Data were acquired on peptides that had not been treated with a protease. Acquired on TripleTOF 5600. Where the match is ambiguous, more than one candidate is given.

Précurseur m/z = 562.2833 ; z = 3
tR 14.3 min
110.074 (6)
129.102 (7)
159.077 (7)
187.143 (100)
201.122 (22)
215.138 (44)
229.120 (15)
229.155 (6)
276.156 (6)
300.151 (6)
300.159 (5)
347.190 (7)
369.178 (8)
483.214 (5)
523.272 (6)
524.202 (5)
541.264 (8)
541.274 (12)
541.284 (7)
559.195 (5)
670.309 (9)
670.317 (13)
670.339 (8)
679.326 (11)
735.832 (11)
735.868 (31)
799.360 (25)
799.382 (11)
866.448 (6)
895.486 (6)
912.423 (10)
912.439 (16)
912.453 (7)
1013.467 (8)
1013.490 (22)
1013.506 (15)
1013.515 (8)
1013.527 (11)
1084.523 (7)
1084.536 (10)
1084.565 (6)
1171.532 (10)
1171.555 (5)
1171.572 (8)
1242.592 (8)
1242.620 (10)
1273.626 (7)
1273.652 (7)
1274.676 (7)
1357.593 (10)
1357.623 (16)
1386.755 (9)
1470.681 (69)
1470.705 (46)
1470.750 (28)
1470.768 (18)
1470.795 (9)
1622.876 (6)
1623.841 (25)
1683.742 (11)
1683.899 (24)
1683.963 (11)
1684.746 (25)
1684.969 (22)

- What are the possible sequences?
  TLLDASATLEEGHAKE
Match probability: 0.99

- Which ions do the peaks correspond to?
  * 276.156 = y2
* 347.190 = y3
* 541.274 = y5
* 670.317 = y6
* 799.360 = y7
* 912.439 = y8
* 1013.490 = y9
* 1084.523 = y10
* 1171.555 = y11
* 1242.592 = y12
* 1357.623 = y13
* 679.326 = y13++
* 1470.705 = y14
* 735.868 = y14++
* 215.138 = b2
* 523.272 = y5-H2O
* 670.309 = y13-H2O++
* 187.143 = a2
* 159.077 = internal AS
* 201.122 = internal LD-CO
* 229.120 = internal LD
* 110.074 = Imm-H

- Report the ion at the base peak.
  The identity of the m/z 187.143 peak is a2: the first 2 residues (TL), charge 1+, minus CO.

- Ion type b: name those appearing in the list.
  b2.

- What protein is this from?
  Tumor necrosis factor receptor superfamily member 10D (TNFRSF10D, Q9UBN6), residues 345 to 360.